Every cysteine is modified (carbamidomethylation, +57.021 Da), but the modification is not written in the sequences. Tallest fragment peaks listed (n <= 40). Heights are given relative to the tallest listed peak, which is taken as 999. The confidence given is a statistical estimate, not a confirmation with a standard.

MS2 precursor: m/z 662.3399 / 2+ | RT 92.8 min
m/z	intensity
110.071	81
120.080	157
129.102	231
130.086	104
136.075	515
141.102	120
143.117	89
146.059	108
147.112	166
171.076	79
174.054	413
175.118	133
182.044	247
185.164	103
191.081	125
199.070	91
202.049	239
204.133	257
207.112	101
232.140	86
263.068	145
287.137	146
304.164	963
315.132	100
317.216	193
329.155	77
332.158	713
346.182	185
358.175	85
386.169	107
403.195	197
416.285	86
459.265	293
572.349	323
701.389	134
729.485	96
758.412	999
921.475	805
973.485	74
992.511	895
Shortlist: {"DM[Oxidation]NSMTVLVLGK": "80%", "DMNSM[Oxidation]TVLVLGK": "10%"}
Measured neutral mass: 1322.665 Da
Labelled peaks for the first candidate: 147.112 -> y1, 204.133 -> y2, 317.216 -> y3, 416.285 -> y4, 729.485 -> y7, 263.068 -> b2, 129.102 -> y1-H2O, 130.086 -> y1-NH3, 199.070 -> b2-CH4SO

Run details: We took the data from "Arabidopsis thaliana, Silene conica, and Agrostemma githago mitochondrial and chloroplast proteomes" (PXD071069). Recorded for this sample: organism: Arabidopsis thaliana; strain: Col-0; material: purified chloroplasts from rosette leaves; time: about 9 weeks after sowing; medium: potting mix, short day (10 h light); extract: PreOmics iST lysis, S-trap tryptic digest. Enzymatic digestion was performed using trypsin. Fragment spectra were generated by HCD and measured on Q Exactive HF.